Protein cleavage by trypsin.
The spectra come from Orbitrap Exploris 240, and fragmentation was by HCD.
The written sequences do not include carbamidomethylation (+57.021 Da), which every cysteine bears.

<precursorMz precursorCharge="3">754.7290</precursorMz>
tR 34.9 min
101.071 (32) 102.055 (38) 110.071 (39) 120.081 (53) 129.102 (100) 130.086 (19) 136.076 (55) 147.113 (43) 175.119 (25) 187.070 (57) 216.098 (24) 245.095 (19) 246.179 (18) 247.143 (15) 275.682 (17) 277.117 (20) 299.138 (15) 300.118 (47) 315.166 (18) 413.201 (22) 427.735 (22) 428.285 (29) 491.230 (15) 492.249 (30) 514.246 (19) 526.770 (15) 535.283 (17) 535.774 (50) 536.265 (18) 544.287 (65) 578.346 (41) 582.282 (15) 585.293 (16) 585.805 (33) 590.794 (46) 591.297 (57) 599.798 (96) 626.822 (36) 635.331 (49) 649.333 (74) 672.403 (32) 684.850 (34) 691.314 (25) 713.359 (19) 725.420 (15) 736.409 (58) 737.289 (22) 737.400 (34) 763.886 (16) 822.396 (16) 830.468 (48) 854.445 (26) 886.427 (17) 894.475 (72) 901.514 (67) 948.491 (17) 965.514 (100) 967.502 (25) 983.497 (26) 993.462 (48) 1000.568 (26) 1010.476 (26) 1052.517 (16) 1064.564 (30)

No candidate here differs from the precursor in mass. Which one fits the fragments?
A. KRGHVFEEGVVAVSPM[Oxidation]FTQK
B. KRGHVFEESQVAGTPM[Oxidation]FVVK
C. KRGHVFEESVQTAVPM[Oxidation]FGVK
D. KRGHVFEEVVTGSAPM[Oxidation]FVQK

Choose B, KRGHVFEESQVAGTPM[Oxidation]FVVK. b and y ions matched to peaks: 6 for A, 17 for B, 10 for C and 7 for D.

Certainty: 0.99
Ion assignments:
101.071  imm Q
102.055  imm E
110.071  imm H
120.081  imm F
129.102  y1-H2O
130.086  y1-NH3
147.113  y1
216.098  SQ internal
245.095  PM[Oxidation] internal
246.179  y2
247.143  VF internal
277.117  FE internal
315.166  SQV internal
427.735  b7^2
491.230  PM[Oxidation]FV internal
492.249  b8^2
526.770  b9-H2O^2
535.774  b9^2
578.346  b5
590.794  b10-H2O^2
591.297  b10-NH3^2
599.798  b10^2
649.333  b11^2
672.403  y6-CH4SO
684.850  b12^2
713.359  b13^2
725.420  b6
736.409  y6
763.886  b14^2
830.468  y8-CH4SO
894.475  y8
901.514  y9-CH4SO
948.491  y9-NH3
965.514  y9
983.497  b8
1052.517  b9-H2O
1064.564  y10